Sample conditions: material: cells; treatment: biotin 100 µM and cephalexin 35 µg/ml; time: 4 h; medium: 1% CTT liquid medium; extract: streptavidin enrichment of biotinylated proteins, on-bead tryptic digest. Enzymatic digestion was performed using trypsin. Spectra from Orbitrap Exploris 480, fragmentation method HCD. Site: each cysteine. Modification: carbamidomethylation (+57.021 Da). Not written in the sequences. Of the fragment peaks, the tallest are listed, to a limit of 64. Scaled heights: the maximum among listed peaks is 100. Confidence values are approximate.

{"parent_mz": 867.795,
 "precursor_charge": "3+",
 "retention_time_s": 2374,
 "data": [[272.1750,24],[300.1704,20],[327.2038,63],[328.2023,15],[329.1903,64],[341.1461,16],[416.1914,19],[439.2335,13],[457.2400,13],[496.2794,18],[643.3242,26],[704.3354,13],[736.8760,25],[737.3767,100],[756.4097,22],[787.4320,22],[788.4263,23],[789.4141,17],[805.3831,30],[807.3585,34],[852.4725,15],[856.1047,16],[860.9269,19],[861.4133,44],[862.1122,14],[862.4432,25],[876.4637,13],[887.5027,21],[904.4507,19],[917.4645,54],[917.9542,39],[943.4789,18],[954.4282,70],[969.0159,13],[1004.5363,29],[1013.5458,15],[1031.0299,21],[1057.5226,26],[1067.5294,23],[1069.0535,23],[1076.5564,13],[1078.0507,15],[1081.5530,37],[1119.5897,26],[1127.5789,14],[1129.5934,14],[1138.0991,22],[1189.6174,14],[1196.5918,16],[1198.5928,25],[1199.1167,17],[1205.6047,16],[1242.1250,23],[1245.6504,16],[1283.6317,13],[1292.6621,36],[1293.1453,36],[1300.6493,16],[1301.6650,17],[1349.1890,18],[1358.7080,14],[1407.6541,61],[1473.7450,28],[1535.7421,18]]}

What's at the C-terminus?
The residue is arginine (R).

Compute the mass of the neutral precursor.
M = (m/z − 1.00728) × 3 = 2600.363 Da.

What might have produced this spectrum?
LNVLTNILGKQPDQIFSEFDGPR - 99%

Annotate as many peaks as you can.
272.1750,y2
327.2038,b3
329.1903,y3
341.1461,int. QPD
704.3354,y12^2
807.3585,y7
860.9269,y15^2
862.1122,parent-NH3^3
862.4432,parent-NH3^3 M+1
917.4645,y16^2
954.4282,y8
1031.0299,y18^2
1067.5294,y9
1081.5530,y19^2
1129.5934,y20-NH3^2
1138.0991,y20^2
1205.6047,b22-NH3^2
1407.6541,y12
1535.7421,y13

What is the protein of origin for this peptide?
oxoglutarate dehydrogenase (succinyl-transferring) (HNV28_35180, A0A7Y4IQK5), residues 278 to 300 (not unique: other genes encoding it, 1).

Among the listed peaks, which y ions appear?
y2, y3, y7, y8, y9, y12, y13, y15, y16, y18, y19 and y20.

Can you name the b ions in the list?
b3.

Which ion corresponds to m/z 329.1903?
That peak, m/z 329.1903, is y3: the last 3 residues (GPR), charge 1+.